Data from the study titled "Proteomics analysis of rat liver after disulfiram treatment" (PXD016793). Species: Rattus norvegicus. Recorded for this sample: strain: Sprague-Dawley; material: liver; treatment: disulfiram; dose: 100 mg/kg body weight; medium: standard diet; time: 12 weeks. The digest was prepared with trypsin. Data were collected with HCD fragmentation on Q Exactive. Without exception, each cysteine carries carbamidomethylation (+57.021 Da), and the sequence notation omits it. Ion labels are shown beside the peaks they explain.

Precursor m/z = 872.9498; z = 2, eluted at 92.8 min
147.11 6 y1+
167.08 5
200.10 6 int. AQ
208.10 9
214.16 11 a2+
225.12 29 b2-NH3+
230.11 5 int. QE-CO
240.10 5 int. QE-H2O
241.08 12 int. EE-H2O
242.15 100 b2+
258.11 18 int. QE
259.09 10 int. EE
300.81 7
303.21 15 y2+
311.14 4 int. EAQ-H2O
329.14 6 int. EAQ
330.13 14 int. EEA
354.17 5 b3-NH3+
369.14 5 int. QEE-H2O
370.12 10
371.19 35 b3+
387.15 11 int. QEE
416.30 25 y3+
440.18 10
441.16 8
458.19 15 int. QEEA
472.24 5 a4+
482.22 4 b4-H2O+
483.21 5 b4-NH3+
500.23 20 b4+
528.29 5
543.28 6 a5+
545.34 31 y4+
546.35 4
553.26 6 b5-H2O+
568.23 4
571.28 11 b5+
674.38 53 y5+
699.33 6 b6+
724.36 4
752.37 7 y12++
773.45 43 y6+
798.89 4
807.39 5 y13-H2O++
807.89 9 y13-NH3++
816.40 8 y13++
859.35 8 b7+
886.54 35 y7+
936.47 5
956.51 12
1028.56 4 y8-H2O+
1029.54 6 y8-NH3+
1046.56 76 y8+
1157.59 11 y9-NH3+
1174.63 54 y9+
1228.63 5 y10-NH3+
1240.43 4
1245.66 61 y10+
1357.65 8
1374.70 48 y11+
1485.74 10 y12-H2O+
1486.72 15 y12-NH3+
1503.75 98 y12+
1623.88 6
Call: IQEEAQCLVEELRK, probability 99%
PTMs: only the fixed ones
Molecular formula: C73H125N21O26S
Residues whose order the peaks leave open: none